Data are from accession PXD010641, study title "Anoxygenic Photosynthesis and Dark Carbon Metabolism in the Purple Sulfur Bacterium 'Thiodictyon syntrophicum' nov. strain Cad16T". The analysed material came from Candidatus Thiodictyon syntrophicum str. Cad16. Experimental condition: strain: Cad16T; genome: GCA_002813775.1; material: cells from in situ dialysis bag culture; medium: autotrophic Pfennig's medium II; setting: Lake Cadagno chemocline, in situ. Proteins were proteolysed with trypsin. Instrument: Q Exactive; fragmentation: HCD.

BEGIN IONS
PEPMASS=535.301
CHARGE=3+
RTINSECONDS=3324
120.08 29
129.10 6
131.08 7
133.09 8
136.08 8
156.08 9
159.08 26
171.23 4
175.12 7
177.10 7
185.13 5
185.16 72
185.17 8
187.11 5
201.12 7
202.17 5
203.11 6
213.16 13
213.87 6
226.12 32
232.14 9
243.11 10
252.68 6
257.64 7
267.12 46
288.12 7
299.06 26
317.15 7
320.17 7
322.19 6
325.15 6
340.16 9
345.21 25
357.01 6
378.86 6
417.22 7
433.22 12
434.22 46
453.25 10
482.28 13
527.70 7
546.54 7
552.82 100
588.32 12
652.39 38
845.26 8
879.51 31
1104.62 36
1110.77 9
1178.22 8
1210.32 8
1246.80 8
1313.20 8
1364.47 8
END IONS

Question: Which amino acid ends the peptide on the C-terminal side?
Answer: Arginine (R)

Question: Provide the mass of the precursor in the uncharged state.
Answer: (m/z − 1.00728) × 3 = 1602.881 Da.

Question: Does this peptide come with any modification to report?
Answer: Nope.

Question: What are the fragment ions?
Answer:
175.12,y1 +R
232.14,y2 +G
482.28,y4 +HL
652.39,y6 +VA
879.51,y8 +NL
1104.62,y10 +PQ
552.82,y10²⁺
213.16,b2 +VL
185.16,a2
288.12,internal SAE
322.19,internal AHL
340.16,internal PQN
453.25,internal PQNL

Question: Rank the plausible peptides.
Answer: VLSAEPQNLVAHLGR (confident, 99%)

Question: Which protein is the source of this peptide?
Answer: Ancillary SecYEG translocon subunit/Cell division coordinator CpoB TPR domain-containing protein (THSYN_01920, A0A2K8U2M4), residues 225 to 239.

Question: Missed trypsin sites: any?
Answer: It has none.

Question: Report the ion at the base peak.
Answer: The signal at m/z 552.82 corresponds to y10²⁺, namely the last 10 residues (PQNLVAHLGR), charge 2+.